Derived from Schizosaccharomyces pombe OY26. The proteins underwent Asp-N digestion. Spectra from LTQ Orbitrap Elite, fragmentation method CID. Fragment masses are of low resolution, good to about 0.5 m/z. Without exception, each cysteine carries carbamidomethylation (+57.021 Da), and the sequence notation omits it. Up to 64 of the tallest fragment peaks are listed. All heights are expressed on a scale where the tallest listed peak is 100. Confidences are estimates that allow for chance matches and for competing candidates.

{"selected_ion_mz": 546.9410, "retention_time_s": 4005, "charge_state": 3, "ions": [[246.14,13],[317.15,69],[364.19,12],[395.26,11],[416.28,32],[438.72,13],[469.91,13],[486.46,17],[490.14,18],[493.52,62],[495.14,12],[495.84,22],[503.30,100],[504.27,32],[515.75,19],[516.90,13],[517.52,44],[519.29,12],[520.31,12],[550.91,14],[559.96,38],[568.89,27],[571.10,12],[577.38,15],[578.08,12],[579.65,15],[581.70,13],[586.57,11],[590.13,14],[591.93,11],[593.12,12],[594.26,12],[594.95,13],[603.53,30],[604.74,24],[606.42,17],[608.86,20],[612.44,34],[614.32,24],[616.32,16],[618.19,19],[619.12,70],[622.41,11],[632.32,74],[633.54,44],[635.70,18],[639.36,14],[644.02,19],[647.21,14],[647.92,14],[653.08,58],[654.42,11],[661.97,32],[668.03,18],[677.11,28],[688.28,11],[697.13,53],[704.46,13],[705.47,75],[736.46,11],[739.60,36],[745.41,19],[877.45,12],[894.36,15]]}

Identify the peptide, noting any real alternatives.
DNGSGKSTFLESVAAR (confident, 99%)

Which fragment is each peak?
{"y(2)+": 246.14, "y(3)+": 317.15, "y(4)+": 416.28, "y(5)+": 503.30, "b(11)++": 568.89, "b(12)++": 612.44, "y(6)-H2O+": 614.32, "y(6)+": 632.32, "b(13)++": 661.97, "y(13)++": 677.11, "y(14)++": 705.47, "y(7)+": 745.41, "b(9)+": 894.36}